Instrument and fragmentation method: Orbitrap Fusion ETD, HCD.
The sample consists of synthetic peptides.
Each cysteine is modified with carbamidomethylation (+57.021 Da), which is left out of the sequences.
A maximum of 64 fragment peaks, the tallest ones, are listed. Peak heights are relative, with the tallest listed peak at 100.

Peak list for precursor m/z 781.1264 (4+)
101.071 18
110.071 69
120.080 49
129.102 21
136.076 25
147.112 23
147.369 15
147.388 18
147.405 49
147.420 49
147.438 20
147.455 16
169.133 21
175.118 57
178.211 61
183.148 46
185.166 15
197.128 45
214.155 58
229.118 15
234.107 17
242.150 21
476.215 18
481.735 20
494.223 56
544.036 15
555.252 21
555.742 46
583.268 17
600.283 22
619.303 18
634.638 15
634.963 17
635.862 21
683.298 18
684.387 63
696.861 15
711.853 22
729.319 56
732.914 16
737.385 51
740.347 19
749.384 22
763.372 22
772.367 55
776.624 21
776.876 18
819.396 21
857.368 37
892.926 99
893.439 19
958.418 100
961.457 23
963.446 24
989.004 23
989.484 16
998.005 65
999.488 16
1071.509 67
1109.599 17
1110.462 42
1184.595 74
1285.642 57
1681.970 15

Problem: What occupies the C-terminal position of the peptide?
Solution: Arginine (R).

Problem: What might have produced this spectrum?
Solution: QLMINHENM[+15.9949]PIFSQHTLLTQEFYDR, probable / QLM[+15.9949]INHENMPIFSQHTLLTQEFYDR, outside chance
Too few site-determining ions to place the modification firmly.

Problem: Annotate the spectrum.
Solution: a1 = 101.071, H immonium = 110.071, F immonium = 120.080, Y immonium = 136.076, y1 = 175.118, a2 = 214.155, b2 = 242.150, b8-H2O++ = 481.735, b9-H2O++ = 555.252, b9-NH3++ = 555.742, y4 = 600.283, y11++ = 711.853, y5 = 729.319, b6 = 737.385, p-H2O++++ = 776.624, p-NH3++++ = 776.876, y13++ = 819.396, y6 = 857.368, y14++ = 892.926, y14++ M+1 = 893.439, y7 = 958.418, b8-NH3 = 963.446, y16-H2O++ = 989.004, y16-NH3++ = 989.484, y16++ = 998.005, y8 = 1071.509, b9-NH3 = 1110.462, y9 = 1184.595, y10 = 1285.642

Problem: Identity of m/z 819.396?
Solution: You are looking at y13++ at m/z 819.396, which corresponds to the last 13 residues (SQHTLLTQEFYDR), charge 2+.

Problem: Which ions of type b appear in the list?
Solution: b2 and b6.

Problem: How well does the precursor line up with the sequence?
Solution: A theoretical m/z of 781.1272 puts the error at -1.0 ppm.

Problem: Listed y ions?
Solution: y1, y4, y5, y6, y7, y8, y9, y10, y11, y13, y14 and y16.